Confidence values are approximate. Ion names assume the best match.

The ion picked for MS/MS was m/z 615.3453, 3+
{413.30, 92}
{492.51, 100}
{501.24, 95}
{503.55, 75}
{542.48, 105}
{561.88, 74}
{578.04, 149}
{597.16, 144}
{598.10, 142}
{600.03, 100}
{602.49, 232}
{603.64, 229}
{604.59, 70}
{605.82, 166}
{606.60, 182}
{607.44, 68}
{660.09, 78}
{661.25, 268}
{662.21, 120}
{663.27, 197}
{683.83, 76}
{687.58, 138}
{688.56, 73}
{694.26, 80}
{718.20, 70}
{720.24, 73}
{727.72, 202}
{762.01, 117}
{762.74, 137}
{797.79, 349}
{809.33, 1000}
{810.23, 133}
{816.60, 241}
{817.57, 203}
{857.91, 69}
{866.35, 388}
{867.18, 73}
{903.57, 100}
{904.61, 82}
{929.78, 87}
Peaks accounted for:
501.24: y4
542.48: y9++
727.72: y13++
809.33: y14++ +Y
866.35: y15++ +N
578.04: y10++ or y15+++
663.27: y12++ or b12-H2O++
First choice: INYEAVAELKDPLIQK
Match confidence: high
Modifications: none
Formula: C84H138N20O26
Theoretical neutral mass: 1843.0091 Da
Explained intensity: 33%
Cleavages seen: 5 of 15
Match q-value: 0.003
Observed mass: 1843.014 Da
Order not shown by the fragments: E4-A7, E8-P12, L13-K16

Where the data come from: The sample was obtained from Selaginella moellendorffii. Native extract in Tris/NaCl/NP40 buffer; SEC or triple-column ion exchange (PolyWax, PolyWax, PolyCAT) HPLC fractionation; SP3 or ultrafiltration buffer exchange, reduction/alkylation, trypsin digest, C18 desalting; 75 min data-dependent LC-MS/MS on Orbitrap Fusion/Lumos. Recorded for this sample: run type: fraction series; material: green tissue; extract: native protein extract, size exclusion chromatography; fraction: SEC fraction 12. Proteolysis: trypsin. Tandem mass spectra were obtained on Orbitrap Fusion Lumos. Low-resolution MS/MS; allow 0.5 m/z on fragment masses.